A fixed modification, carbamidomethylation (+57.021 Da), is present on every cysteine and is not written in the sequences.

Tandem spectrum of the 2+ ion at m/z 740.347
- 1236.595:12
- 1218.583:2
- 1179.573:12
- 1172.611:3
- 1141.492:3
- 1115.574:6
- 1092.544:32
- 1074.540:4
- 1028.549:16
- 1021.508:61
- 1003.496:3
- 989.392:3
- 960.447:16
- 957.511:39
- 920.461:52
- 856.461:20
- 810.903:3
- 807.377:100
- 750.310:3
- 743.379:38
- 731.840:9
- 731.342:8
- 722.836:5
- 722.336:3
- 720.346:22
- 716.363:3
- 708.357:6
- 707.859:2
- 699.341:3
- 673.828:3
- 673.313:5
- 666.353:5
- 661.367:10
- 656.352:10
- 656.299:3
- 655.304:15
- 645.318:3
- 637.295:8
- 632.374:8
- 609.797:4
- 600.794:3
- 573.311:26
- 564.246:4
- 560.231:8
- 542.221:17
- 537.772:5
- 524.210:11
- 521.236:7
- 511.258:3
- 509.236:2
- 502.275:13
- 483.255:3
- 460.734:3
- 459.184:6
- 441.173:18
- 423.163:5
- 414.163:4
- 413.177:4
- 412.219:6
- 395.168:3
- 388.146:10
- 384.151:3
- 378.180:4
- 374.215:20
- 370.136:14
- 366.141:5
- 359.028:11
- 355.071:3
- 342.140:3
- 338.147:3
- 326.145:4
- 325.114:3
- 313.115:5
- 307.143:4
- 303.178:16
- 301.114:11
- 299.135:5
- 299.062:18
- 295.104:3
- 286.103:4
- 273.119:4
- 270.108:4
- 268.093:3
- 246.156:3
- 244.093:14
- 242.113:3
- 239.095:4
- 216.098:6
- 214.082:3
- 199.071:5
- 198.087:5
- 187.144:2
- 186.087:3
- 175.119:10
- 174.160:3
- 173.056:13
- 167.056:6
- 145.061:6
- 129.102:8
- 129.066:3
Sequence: DGAGSATLSM[+15.9949]AQAGAR, firm
Formula: C57H98N20O24S; Explained intensity: 73%; Bond coverage: 14 of 15; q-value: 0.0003; Protein: Malate dehydrogenase (MDH1-1, Q5AMP4); Taxon: Candida albicans; Precursor neutral mass: 1478.679 Da; Residues the ladder does not order: D1-G2
Fragment ions: {"807.377": "y8", "1021.508": "y10", "920.461": "y9", "957.511": "y10-CH4SO", "743.379": "y8-CH4SO", "1092.544": "y11", "573.311": "y6", "720.346": "y7", "374.215": "y4", "856.461": "y9-CH4SO", "441.173": "b6-H2O", "542.221": "b7-H2O", "303.178": "y3", "1028.549": "y11-CH4SO", "655.304": "b8-H2O", "370.136": "b5-H2O", "244.093": "b3", "173.056": "b2", "502.275": "y5", "1179.573": "y12", "1236.595": "y13", "301.114": "b4", "388.146": "b5", "175.119": "y1", "656.352": "y7-CH4SO", "731.840": "precursor-H2O(2+) 13C", "560.231": "b7", "731.342": "precursor-H2O(2+)", "459.184": "b6", "1115.574": "y12-CH4SO", "216.098": "a3", "145.061": "a2", "537.772": "y11-H2O(2+)", "673.313": "b8", "609.797": "y13-H2O(2+)", "273.119": "a4", "1074.540": "y11-H2O", "129.066": "internal-GA", "460.734": "y9(2+)", "645.318": "y14-H2O(2+)", "673.828": "y15-H2O(2+)", "1003.496": "y10-H2O", "186.087": "internal-GAG", "511.258": "y10(2+)", "246.156": "y2", "1218.583": "y13-H2O"}
Likely interfering peptide: KYNDPLADADACK/2 at m/z 740.84, with y2 307.143, y3 378.180, b4 521.236, y5 564.246, y7 750.310, y9 960.447

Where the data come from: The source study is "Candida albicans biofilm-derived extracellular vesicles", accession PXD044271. The specimen is from Candida albicans. Experimental condition: strain: SC5314; material: biofilm-derived extracellular vesicles; medium: RPMI 1640 with HEPES; time: 48 h biofilm growth. Cleavage enzyme: trypsin. MS/MS acquired on Q Exactive HF.